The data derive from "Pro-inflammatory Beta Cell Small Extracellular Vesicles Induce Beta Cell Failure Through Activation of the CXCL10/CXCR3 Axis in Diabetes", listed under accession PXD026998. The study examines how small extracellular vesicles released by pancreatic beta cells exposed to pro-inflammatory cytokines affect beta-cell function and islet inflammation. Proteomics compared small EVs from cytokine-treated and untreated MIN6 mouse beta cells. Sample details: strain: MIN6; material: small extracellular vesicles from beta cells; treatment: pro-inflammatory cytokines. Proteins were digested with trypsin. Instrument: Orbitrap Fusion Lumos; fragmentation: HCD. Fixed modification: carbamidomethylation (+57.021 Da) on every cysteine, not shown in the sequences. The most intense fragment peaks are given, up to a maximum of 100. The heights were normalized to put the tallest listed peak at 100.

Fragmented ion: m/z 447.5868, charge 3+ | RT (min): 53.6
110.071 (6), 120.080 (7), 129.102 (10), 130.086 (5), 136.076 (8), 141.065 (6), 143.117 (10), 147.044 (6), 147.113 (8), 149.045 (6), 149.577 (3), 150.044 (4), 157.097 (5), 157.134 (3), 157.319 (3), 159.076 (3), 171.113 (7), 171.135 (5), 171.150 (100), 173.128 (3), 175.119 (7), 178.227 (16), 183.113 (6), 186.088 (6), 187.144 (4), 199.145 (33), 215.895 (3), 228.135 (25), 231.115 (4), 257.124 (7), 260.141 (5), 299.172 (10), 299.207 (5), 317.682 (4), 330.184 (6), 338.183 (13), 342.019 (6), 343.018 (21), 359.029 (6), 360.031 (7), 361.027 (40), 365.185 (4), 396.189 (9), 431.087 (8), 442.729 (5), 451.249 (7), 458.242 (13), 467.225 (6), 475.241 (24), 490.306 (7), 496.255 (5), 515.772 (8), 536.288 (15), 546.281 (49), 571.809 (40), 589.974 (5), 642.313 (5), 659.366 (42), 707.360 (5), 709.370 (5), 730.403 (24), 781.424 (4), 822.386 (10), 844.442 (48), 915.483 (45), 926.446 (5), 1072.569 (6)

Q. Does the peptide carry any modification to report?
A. No, none.

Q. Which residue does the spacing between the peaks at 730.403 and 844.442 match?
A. Spacing 114.039 -> asparagine (N), residue mass 114.043.

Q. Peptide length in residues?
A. The peptide has 13 residues.

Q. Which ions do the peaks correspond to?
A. 338.183: y2 +RY; 475.241: y3 +H; 546.281: y4 +A; 659.366: y5 +L; 330.184: y5²⁺; 730.403: y6 +A; 844.442: y7 +N; 915.483: y8 +A; 458.242: y8²⁺; 536.288: y10²⁺ +GV; 571.809: y11²⁺ +A; 199.145: b2 +VV; 171.150: a2; 129.102: int GV-CO; 143.117: int VA-CO; 157.097: int GV; 171.113: int VA; 186.088: int AN; 228.135: int VAG; 257.124: int ANA; 299.172: int NAL; 110.071: imm. H; 136.076: imm. Y

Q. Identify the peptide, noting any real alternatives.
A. VVAGVANALAHRY
Reliability: 0.99